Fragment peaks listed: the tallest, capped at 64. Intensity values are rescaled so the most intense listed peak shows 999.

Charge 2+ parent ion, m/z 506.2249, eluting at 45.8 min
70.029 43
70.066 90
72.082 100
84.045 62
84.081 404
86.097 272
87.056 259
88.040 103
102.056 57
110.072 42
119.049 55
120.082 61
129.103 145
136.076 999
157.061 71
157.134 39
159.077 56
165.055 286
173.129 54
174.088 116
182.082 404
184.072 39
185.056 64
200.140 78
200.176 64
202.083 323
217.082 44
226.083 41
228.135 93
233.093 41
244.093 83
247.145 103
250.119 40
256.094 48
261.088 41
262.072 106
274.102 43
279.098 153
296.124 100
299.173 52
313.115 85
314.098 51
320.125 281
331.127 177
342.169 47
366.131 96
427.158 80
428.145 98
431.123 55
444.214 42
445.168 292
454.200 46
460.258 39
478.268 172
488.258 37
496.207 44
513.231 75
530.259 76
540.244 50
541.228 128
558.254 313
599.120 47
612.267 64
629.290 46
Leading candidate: NSENIASNY
Confidence: 99%
Modified residues: none
Elemental formula: C41H62N12O18
Calculated mass: 1010.4305 Da
Precursor mass error: +4.7 ppm
Explained intensity: 64%
Protein: Kinesin-like protein KIF17 (KIF17, Q9P2E2)
Position in protein: 944-952
Neutral mass: 1010.435 Da
Order not shown by the fragments: N1-S2
Interpreted peaks: y1 = 182.082, y2 = 296.124, y4 = 454.200, b2 = 202.083, b3 = 331.127, b4 = 445.168, b5 = 558.254, b6 = 629.290, y2-NH3 = 279.098, y3-NH3 = 366.131, b2-H2O = 184.072, b2-NH3 = 185.056, b3-H2O = 313.115, b3-NH3 = 314.098, b4-H2O = 427.158, b4-NH3 = 428.145, b5-H2O = 540.244, b5-NH3 = 541.228, b6-NH3 = 612.267, a1 = 87.056, a2 = 174.088, a5 = 530.259, internal AS = 159.077, internal NI-CO = 200.140, internal SE = 217.082, internal EN-H2O = 226.083, internal NI = 228.135, internal EN = 244.093, internal NIA = 299.173, internal SENI = 444.214, immonium E-H2O = 84.045, immonium L/I = 86.097, immonium E = 102.056, immonium Y = 136.076

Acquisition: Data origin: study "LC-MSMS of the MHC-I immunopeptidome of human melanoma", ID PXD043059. Organism(s): Homo sapiens. Recorded for this sample: extract: MHC class I immunoprecipitated peptides. Digestion enzyme: none used. These spectra were measured on orbitrap.